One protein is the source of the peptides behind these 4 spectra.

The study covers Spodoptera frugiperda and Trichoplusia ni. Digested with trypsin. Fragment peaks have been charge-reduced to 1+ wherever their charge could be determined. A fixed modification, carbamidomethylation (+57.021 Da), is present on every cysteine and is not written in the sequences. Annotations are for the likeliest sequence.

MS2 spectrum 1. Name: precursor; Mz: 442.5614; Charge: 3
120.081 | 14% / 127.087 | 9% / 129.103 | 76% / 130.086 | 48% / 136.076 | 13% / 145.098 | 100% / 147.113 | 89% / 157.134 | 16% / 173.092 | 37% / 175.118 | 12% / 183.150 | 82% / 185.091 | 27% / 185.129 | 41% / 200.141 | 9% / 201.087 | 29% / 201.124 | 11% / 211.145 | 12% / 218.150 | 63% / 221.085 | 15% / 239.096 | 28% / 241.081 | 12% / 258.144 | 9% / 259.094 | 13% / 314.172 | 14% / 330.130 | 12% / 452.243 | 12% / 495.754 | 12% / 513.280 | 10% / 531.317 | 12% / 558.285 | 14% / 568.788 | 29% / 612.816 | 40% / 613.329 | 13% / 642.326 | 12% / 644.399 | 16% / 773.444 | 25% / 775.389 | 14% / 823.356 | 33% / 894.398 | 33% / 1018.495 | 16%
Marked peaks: y1 147.11, y2 218.15, y5 531.32, y6 644.40, y7 773.44, y11++ 612.82, b2 173.09, y1-H2O 129.10, y1-NH3 130.09, y2-H2O 200.14, y2-NH3 201.12, y10-NH3++ 568.79, a2 145.10, internal AL-CO 157.13, internal AL 185.13, internal AE 201.09, internal LEA 314.17
Putative IDs:
1) TAENHELEALAK | 99%

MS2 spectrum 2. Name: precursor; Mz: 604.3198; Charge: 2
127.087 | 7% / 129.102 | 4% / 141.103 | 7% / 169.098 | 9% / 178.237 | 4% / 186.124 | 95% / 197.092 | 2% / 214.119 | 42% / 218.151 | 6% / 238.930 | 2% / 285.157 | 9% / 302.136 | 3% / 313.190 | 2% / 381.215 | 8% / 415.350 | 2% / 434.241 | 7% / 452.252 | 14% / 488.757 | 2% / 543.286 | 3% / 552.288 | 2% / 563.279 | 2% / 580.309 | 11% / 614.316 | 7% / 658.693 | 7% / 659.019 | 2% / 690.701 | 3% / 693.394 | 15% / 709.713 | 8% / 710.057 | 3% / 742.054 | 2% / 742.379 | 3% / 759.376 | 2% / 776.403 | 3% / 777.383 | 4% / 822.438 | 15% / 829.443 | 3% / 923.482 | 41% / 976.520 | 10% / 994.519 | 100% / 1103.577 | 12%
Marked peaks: y2 218.15, y3 381.22, y4 452.25, y5 580.31, y6 693.39, y7 822.44, y8 923.48, y9 994.52, b2 214.12, b3 285.16, y1-H2O 129.10, y4-H2O 434.24, y5-NH3 563.28, y9-H2O 976.52, y9-H2O++ 488.76, b2-NH3 197.09, a2 186.12, internal ATE 302.14, internal LQA 313.19
Putative IDs:
1) NVATELQAYAK | 99%

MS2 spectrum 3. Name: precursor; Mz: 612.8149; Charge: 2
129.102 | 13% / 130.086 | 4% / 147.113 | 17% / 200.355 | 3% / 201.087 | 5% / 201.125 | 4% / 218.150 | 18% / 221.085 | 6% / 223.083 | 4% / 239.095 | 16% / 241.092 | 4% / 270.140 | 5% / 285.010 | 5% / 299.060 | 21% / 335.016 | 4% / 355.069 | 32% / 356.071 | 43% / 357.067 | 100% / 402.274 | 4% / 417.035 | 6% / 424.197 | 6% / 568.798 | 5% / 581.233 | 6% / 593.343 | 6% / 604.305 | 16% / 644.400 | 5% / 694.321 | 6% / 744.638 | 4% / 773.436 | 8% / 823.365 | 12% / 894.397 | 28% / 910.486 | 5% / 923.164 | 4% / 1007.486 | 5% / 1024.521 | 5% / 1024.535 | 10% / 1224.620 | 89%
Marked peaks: y1 147.11, y2 218.15, y4 402.27, y6 644.40, y7 773.44, y8 910.49, y9 1024.54, b2 201.09, b5 581.23, b6 694.32, b7 823.37, b8 894.40, b9 1007.49, y1-H2O 129.10, y1-NH3 130.09, y2-NH3 201.13, precursor-NH3++ 604.31, precursor 1224.62
Putative IDs:
1) AENHELEALAK | 99%

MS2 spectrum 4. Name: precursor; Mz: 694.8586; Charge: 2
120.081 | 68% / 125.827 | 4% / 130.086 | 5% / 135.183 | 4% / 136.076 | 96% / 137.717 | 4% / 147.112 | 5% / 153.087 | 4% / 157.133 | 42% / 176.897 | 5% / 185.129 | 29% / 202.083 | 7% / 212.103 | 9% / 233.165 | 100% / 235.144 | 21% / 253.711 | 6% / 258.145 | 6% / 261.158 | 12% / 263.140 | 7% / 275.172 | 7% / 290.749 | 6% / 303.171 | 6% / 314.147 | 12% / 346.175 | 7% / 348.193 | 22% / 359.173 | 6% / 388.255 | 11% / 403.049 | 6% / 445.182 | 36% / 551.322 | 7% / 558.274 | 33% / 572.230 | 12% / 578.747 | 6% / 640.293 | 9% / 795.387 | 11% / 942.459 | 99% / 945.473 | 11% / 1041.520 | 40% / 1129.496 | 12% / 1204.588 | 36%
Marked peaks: y1 147.11, y2 275.17, y3 388.26, y4 551.32, y6 795.39, y7 942.46, y8 1041.52, y9 1204.59, b2 185.13, b3 348.19, y1-NH3 130.09, y2-NH3 258.15, a2 157.13, internal YV-CO 235.14, internal YV 263.14, imm(F) 120.08, imm(Y) 136.08
Putative IDs:
1) ALYVFDEYLQK | 99%

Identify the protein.
Ferritin light chain (Fer2LCH, A0A7E5WUT2, Trichoplusia ni).

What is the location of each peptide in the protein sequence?
NVATELQAYAK (55-65), TAENHELEALAK (136-147), AENHELEALAK (137-147), ALYVFDEYLQK (219-229).

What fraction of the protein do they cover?
34 out of 231 residues (15%).